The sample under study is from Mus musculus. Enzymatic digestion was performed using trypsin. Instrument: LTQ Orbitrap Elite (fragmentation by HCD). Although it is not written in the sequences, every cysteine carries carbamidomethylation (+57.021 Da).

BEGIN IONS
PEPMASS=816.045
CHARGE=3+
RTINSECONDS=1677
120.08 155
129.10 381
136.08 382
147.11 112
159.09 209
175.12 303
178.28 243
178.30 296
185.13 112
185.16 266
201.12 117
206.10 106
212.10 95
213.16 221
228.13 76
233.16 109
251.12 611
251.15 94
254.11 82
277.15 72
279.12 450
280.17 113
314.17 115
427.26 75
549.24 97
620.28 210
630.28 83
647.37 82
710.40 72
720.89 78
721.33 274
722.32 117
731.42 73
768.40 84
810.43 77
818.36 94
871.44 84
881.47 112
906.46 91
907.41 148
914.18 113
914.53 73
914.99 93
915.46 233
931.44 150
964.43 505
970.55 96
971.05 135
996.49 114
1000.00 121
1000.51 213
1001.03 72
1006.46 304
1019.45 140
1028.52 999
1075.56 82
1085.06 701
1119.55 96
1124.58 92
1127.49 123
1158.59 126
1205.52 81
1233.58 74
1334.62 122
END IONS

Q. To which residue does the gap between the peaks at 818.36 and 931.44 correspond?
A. The interval measures 113.08 and matches leucine or isoleucine (L/I), residue mass 113.08.

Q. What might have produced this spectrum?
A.
  LVTSPCCIVTSTYGWTANMER (high)

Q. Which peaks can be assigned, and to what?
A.
136.08 → imm. Y
159.09 → imm. W
175.12 → y1
185.16 → a2
213.16 → b2
549.24 → y4
620.28 → y5
630.28 → internal PCCIV
721.33 → y6
818.36 → b7
907.41 → y7
931.44 → b8
964.43 → y8
1127.49 → y9

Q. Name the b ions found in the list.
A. b2, b7 and b8.